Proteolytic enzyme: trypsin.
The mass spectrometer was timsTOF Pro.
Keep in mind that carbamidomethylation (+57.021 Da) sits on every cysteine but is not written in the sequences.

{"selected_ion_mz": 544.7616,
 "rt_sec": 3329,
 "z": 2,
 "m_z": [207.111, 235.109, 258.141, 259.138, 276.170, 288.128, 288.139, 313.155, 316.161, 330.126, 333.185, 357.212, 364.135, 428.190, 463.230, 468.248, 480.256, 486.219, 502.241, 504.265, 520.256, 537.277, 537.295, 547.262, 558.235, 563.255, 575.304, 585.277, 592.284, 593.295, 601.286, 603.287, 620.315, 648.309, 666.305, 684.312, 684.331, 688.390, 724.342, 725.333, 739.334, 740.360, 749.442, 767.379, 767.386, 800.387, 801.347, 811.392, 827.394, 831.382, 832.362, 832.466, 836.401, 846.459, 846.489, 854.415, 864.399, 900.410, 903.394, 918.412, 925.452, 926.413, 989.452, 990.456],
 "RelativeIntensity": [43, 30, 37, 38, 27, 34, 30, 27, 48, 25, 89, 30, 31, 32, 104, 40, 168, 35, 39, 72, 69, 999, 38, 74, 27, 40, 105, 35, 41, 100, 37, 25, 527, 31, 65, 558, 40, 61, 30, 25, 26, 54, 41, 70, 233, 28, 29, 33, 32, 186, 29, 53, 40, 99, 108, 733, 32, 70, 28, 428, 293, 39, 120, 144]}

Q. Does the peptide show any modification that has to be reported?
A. Reportable modification: yes; oxidation on M5.

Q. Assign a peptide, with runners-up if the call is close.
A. VASFM(+15.99)GFGTR (0.99)

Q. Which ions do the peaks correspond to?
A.
207.111,int SF-CO
235.109,int SF
258.141,b3+
259.138,y2-NH3+
276.170,y2+
316.161,y3-NH3+
333.185,y3+
463.230,y4-NH3+
480.256,y4+
486.219,y9-H2O++
520.256,y5-NH3+
537.277,y5+
620.315,y6-CH4SO+
666.305,y6-H2O+
684.312,y6+
767.379,y7-CH4SO+
831.382,y7+
854.415,y8-CH4SO+
900.410,y8-H2O+
918.412,y8+
925.452,y9-CH4SO+
989.452,y9+
990.456,y9+ iso1

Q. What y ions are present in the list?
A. y2, y3, y4, y5, y6, y7, y8 and y9.